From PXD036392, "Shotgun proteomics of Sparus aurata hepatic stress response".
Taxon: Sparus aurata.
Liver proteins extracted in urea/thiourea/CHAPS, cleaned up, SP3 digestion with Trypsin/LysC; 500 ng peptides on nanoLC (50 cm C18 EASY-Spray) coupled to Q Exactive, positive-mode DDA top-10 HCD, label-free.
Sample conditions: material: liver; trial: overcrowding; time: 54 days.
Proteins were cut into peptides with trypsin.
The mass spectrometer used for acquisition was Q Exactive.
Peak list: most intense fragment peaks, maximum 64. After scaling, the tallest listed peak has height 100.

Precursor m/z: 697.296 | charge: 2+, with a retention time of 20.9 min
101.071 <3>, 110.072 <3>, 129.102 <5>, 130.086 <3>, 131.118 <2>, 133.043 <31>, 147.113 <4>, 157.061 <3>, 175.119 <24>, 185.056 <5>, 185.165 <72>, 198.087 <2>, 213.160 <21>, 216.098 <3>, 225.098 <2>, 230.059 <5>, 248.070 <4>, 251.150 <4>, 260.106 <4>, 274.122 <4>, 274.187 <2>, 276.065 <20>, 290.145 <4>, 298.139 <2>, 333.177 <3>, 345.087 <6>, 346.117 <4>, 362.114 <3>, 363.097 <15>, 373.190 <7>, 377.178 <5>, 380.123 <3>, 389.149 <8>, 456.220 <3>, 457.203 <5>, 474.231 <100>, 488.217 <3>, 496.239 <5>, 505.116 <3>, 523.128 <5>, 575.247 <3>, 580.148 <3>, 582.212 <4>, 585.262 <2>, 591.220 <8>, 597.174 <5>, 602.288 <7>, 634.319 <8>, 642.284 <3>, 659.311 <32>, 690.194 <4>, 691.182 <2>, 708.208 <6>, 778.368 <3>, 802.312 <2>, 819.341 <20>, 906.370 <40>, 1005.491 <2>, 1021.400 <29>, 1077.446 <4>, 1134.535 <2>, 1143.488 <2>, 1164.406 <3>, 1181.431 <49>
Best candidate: VIC[Carbamidomethyl]DSC[Carbamidomethyl]GQPSDR
Chance of being right: 0.99
Calculated mass: 1392.5762 Da | Source protein: Lamin A (LMNA, A0A671W445) | Species: Sparus aurata | Measured neutral mass: 1392.577 Da
Fragment annotation:
101.071 <3> <imm Q>, 110.072 <3> <unassigned>, 129.102 <5> <unassigned>, 130.086 <3> <unassigned>, 131.118 <2> <unassigned>, 133.043 <31> <imm C(cam)>, 147.113 <4> <unassigned>, 157.061 <3> <unassigned>, 175.119 <24> <y(1)>, 185.056 <5> <unassigned>, 185.165 <72> <a(2)>, 198.087 <2> <unassigned>, 213.160 <21> <b(2)>, 216.098 <3> <unassigned>, 225.098 <2> <unassigned>, 230.059 <5> <internal SC[Carbamidomethyl]-H2O>, 248.070 <4> <internal SC[Carbamidomethyl]>, 251.150 <4> <unassigned>, 260.106 <4> <unassigned>, 274.122 <4> <internal IC[Carbamidomethyl]>, 274.187 <2> <unassigned>, 276.065 <20> <internal C[Carbamidomethyl]D>, 290.145 <4> <y(2)>, 298.139 <2> <unassigned>, 333.177 <3> <unassigned>, 345.087 <6> <internal C[Carbamidomethyl]DS-H2O>, 346.117 <4> <internal C[Carbamidomethyl]GQ>, 362.114 <3> <unassigned>, 363.097 <15> <internal C[Carbamidomethyl]DS>, 373.190 <7> <b(3)>, 377.178 <5> <y(3)>, 380.123 <3> <unassigned>, 389.149 <8> <internal IC[Carbamidomethyl]D>, 456.220 <3> <y(4)-H2O>, 457.203 <5> <y(4)-NH3>, 474.231 <100> <y(4)>, 488.217 <3> <b(4)>, 496.239 <5> <unassigned>, 505.116 <3> <unassigned>, 523.128 <5> <internal C[Carbamidomethyl]DSC[Carbamidomethyl]>, 575.247 <3> <b(5)>, 580.148 <3> <unassigned>, 582.212 <4> <y(10)-H2O++>, 585.262 <2> <y(5)-NH3>, 591.220 <8> <y(10)++>, 597.174 <5> <unassigned>, 602.288 <7> <y(5)>, 634.319 <8> <unassigned>, 642.284 <3> <y(6)-NH3>, 659.311 <32> <y(6)>, 690.194 <4> <unassigned>, 691.182 <2> <unassigned>, 708.208 <6> <unassigned>, 778.368 <3> <unassigned>, 802.312 <2> <y(7)-NH3>, 819.341 <20> <y(7)>, 906.370 <40> <y(8)>, 1005.491 <2> <unassigned>, 1021.400 <29> <y(9)>, 1077.446 <4> <unassigned>, 1134.535 <2> <unassigned>, 1143.488 <2> <unassigned>, 1164.406 <3> <y(10)-NH3>, 1181.431 <49> <y(10)>